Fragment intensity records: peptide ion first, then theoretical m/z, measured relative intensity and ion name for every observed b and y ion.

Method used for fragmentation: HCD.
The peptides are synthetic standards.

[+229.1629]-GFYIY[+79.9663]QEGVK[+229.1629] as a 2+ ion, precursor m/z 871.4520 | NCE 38
287.192;37 = b1
376.276;100 = y1
434.260;65 = b2
475.344;15 = y2
532.366;57 = y3
597.323;77 = b3
661.408;22 = y4
710.407;47 = b4
789.467;15 = y5
953.437;16 = b5
1032.496;15 = y6
1081.496;9 = b6
1145.581;9 = y7
1210.538;12 = b7
1267.560;9 = b8
1308.644;7 = y8
1366.628;8 = b9
1455.712;2 = y9

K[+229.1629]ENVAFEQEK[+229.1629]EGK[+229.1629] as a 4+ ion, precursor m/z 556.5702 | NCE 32
301.179;5 = b3^2
350.713;12 = b4^2
376.276;6 = y1
386.232;6 = b5^2
392.904;3 = y6^3
433.297;18 = y2
460.302;21 = y4^2
487.308;24 = b2
508.621;5 = y9^3
524.824;21 = y5^2
562.340;12 = y3
588.853;36 = y6^2
601.351;68 = b3
653.374;42 = y7^2
700.419;11 = b4
726.909;100 = y8^2
762.427;58 = y9^2
771.456;18 = b5
811.961;4 = y10^2
918.525;3 = b6

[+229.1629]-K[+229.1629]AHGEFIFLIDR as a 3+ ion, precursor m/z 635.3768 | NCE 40
175.119;100 = y1
290.146;7 = y2
294.218;14 = b1^2
329.736;11 = b2^2
398.266;21 = b3^2
403.230;7 = y3
426.776;14 = b4^2
491.298;67 = b5^2
516.314;9 = y4
564.832;75 = b6^2
587.428;12 = b1
621.374;44 = b7^2
623.833;2 = y10^2
658.465;5 = b2
663.382;18 = y5
694.908;21 = b8^2
751.450;2 = b9^2
776.466;9 = y6
865.506;4 = b11^2
923.535;14 = y7
981.588;3 = b5
1052.578;6 = y8
1109.599;23 = y9
1128.657;2 = b6
1246.658;8 = y10
1317.695;8 = y11

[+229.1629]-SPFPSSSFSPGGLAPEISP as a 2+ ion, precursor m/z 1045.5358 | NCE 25
116.071;8 = y1
203.103;17 = y2
316.187;5 = y3
317.202;6 = b1
445.229;1 = y4
542.282;84 = y5
561.323;27 = b3
613.319;18 = y6
745.408;6 = b5
832.440;7 = b6
919.472;8 = b7
937.499;18 = y10
1024.531;3 = y11
1066.541;26 = b8
1153.573;64 = b9
1307.647;4 = b11
1364.668;7 = b12
1477.752;31 = b13
1529.748;1 = y16
1548.790;100 = b14
1774.885;2 = b16

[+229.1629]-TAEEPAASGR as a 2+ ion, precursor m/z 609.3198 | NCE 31
175.119;42 = y1
331.218;21 = b1
402.255;10 = b2
531.298;38 = b3
558.299;89 = y6
660.340;100 = b4
687.342;32 = y7
816.385;7 = y8
828.430;27 = b6
887.422;41 = y9
899.467;29 = b7
986.499;19 = b8
1043.521;19 = b9

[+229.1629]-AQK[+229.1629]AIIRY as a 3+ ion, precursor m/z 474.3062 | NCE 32
182.081;6 = y1
301.207;6 = b1
338.182;2 = y2
393.766;20 = b3^2
429.284;53 = b4^2
451.266;2 = y3
485.826;100 = b5^2
496.826;5 = y6^2
542.368;54 = b6^2
560.856;19 = y7^2
564.350;5 = y4
635.388;5 = y5

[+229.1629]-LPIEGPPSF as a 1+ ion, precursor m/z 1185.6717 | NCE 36
253.118;4 = y2
343.254;100 = b1
350.171;24 = y3
440.307;28 = b2
447.224;69 = y4
504.245;7 = y5
553.391;24 = b3
633.288;1 = y6
682.434;36 = b4
739.455;19 = b5
836.508;3 = b6
843.425;7 = y8

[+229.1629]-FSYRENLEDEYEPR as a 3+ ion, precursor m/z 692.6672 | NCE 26
175.119;1 = y1
272.172;21 = y2
564.278;2 = y4
634.827;1 = b8^2
693.320;100 = y5
756.862;4 = b10^2
808.347;1 = y6
838.394;3 = b11^2
902.915;26 = b12^2

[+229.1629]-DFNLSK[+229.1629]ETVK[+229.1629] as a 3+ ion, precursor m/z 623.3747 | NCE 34
345.197;95 = b1
376.276;100 = y1
475.344;32 = y2
492.266;29 = b2
531.850;17 = y5^2
575.366;33 = y6^2
576.392;61 = y3
582.345;27 = b6^2
606.308;76 = b3
631.908;26 = y7^2
646.866;47 = b7^2
688.929;26 = y8^2
697.390;44 = b8^2
705.434;52 = y4
719.393;38 = b4
746.924;26 = b9^2
762.464;76 = y9^2
806.425;28 = b5
1062.692;5 = y5
1149.724;12 = y6
1163.682;2 = b6
1292.725;5 = b7
1393.773;3 = b8
1492.841;3 = b9

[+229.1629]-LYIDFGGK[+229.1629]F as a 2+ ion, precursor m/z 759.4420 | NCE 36
343.254;66 = b1
506.318;63 = b2
523.344;10 = y2
580.366;14 = y3
619.402;28 = b3
637.387;43 = y4
676.903;14 = b8^2
734.429;100 = b4
784.456;96 = y5
881.497;16 = b5
899.482;54 = y6
938.518;13 = b6
995.540;9 = b7
1012.567;48 = y7
1175.630;56 = y8

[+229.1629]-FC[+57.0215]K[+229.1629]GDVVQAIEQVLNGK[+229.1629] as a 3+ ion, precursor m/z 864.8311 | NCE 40
376.276;10 = y1
377.239;5 = b1
433.297;25 = y2
447.767;2 = b3^2
476.278;1 = b4^2
533.791;100 = b5^2
537.269;2 = b2
547.340;36 = y3
583.326;34 = b6^2
632.860;39 = b7^2
660.424;40 = y4
696.889;82 = b8^2
732.408;56 = b9^2
759.493;16 = y5
788.950;15 = b10^2
853.471;20 = b11^2
887.551;10 = y6
894.527;2 = b3
917.500;8 = b12^2
951.549;1 = b4
967.034;1 = b13^2
1016.594;14 = y7
1066.576;18 = b5
1129.678;5 = y8
1165.644;10 = b6
1200.715;5 = y9
1264.712;10 = b7
1328.774;1 = y10
1392.771;6 = b8
1463.808;4 = b9
1576.892;1 = b10
1705.935;2 = b11

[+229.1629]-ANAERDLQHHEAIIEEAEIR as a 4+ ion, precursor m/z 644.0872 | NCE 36
175.119;17 = y1
288.203;33 = y2
301.207;1 = b1
386.219;2 = b5^2
415.250;2 = b2
417.246;3 = y3
422.225;2 = b9^3
443.733;10 = b6^2
467.911;22 = b10^3
486.287;2 = b3
488.283;17 = y4
500.275;3 = b7^2
510.925;67 = b11^3
525.602;4 = y13^3
534.604;76 = b12^3
563.297;19 = y14^3
564.304;35 = b8^2
572.299;11 = b13^3
609.994;2 = b14^3
615.330;5 = b4
617.325;23 = y5
632.833;100 = b9^2
653.008;2 = b15^3
653.673;5 = y16^3
655.341;5 = y11^2
696.022;3 = b16^3
696.687;3 = y17^3
701.363;11 = b10^2
720.366;1 = y18^3
723.870;1 = y12^2
746.368;44 = y6
758.380;1 = y19^3
765.884;10 = b11^2
771.431;1 = b5
787.900;2 = y13^2
801.403;14 = b12^2
844.442;4 = y14^2
857.945;6 = b13^2
859.452;52 = y7
886.458;2 = b6
914.487;1 = b14^2
972.536;22 = y8
999.542;1 = b7
1043.573;36 = y9
1127.601;11 = b8
1172.616;20 = y10
1264.660;3 = b9

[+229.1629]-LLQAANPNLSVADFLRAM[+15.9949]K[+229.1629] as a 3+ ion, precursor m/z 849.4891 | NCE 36
343.254;76 = b1
375.728;1 = y4^2
376.276;29 = y1
432.270;1 = y5^2
456.338;54 = b2
505.805;38 = y6^2
523.311;4 = y2
563.318;2 = y7^2
584.397;61 = b3
594.348;6 = y3
598.837;2 = y8^2
648.371;2 = y9^2
655.434;48 = b4
691.887;4 = y10^2
726.471;50 = b5
748.429;3 = y11^2
750.449;1 = y4
805.450;3 = y12^2
840.514;100 = b6
853.977;24 = y13^2
863.533;1 = y5
910.998;10 = y14^2
937.567;3 = b7
977.060;8 = b16^2
982.035;12 = y16^2
1010.602;5 = y6
1012.578;4 = b17^2
1046.065;10 = y17^2
1051.610;12 = b8
1086.096;2 = b18^2
1102.607;12 = y18^2
1125.629;3 = y7
1164.694;46 = b9
1196.666;22 = y8
1251.726;4 = b10
1295.734;3 = y9
1350.794;3 = b11
1382.766;6 = y10
1421.831;2 = b12
1495.850;2 = y11
1536.858;13 = b13
1706.946;6 = y13